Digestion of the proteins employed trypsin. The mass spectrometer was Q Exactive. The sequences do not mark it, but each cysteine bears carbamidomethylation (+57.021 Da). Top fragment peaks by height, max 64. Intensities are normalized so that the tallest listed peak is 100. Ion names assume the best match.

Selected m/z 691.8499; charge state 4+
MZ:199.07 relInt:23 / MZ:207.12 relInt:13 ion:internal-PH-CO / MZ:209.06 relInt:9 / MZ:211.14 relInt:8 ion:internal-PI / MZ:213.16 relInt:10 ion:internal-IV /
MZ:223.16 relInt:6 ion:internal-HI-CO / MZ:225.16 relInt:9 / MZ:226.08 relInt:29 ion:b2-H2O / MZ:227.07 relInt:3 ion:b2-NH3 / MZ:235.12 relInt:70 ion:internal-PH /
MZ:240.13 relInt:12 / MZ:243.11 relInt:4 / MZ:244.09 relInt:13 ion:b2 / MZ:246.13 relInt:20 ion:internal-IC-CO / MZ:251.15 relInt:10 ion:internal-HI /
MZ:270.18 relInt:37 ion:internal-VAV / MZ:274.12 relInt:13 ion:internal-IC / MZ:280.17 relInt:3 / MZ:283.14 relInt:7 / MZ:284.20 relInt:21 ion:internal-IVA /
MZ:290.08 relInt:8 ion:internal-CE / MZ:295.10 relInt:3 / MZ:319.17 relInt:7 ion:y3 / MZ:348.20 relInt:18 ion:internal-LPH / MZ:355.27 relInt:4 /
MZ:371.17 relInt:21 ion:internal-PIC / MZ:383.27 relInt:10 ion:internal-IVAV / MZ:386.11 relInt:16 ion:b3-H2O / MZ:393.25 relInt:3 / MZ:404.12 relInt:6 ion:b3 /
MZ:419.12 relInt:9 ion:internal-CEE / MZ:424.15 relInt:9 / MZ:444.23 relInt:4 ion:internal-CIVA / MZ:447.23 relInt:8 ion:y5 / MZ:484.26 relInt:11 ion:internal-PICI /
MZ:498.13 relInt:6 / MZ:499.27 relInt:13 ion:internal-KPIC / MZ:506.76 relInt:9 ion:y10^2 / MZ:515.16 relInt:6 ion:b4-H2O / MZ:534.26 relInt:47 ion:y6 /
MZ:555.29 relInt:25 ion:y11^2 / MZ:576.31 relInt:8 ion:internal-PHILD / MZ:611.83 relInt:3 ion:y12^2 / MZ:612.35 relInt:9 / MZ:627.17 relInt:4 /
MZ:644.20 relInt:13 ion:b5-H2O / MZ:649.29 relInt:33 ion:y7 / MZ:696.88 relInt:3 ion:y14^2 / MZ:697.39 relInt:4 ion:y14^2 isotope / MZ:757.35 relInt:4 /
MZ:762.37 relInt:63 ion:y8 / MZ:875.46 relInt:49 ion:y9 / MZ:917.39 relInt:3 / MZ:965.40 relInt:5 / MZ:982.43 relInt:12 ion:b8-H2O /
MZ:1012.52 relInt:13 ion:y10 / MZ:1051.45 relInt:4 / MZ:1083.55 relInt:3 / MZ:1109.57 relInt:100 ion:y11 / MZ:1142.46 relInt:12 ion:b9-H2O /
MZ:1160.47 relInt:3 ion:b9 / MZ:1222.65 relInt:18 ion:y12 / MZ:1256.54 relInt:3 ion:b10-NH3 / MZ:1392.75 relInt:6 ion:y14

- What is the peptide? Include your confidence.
  ENCEEKPICIVAVLPHILDSGASGR
Estimated confidence: almost certain, 99%
Next best: none close

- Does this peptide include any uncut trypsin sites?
  There are none.

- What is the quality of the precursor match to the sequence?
  The theoretical m/z is 691.8494, which gives an error of +0.8 ppm.